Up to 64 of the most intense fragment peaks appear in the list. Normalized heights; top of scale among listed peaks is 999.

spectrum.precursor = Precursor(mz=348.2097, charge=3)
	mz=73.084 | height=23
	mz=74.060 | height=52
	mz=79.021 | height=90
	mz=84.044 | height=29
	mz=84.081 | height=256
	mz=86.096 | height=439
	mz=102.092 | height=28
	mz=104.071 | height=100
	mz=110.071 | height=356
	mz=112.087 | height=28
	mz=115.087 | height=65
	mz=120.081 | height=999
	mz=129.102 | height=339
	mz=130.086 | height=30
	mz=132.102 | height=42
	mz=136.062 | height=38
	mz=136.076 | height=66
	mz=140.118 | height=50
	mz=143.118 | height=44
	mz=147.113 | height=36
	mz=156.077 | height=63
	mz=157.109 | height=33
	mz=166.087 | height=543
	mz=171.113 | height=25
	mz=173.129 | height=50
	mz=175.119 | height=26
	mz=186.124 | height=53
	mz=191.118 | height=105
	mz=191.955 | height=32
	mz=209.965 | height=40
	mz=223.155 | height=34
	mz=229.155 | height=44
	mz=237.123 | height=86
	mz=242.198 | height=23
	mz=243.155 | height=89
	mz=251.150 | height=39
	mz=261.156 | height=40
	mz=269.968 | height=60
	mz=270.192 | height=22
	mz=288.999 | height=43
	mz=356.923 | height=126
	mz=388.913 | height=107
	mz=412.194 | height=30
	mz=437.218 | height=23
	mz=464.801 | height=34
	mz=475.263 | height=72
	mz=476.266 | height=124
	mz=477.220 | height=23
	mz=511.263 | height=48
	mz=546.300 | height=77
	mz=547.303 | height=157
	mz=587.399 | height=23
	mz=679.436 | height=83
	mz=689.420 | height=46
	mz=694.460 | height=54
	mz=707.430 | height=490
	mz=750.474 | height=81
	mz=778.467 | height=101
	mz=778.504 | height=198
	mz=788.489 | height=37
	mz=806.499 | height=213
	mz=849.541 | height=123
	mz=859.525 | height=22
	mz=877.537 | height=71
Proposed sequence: RIKATHVAF - firm
PTMs: none
Elemental formula: C48H79N15O11
Calculated mass: 1041.6083 Da
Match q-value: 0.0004
From protein: 1-acyl-sn-glycerol-3-phosphate acyltransferase epsilon (AGPAT5, Q9NUQ2)
Order taken from the database: R1-I2, K3-H6
What each peak is: {"T immonium": 74.06, "K-NH3 immonium": 84.08, "L/I immonium": 86.10, "H immonium": 110.07, "R-NH3 immonium": 112.09, "F immonium": 120.08, "int. VA-CO": 143.12, "y1": 166.09, "int. VA": 171.11, "y2": 237.12, "a2": 242.20, "b2": 270.19, "a6": 679.44, "b6-H2O": 689.42, "b6": 707.43, "a7": 778.50, "b7-H2O": 788.49, "b7": 806.50, "a8": 849.54, "b8-H2O": 859.53, "b8": 877.54}

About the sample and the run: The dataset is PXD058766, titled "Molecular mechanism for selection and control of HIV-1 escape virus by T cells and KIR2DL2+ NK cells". Species listed for the study: Homo sapiens and Human immunodeficiency virus 1. Sample details: strain: CD4.221-C*12:02; material: B lymphoblastoid cells; treatment: HIV-1 NL4-3 PolV472A infection; genotype: virus Pol V472A mutant; time: 3 days post infection; extract: HLA class I peptides (W6/32 immunoprecipitation); fraction: even fraction pool. These peptides were analyzed without prior protease digestion. MS/MS acquired on Q Exactive HF.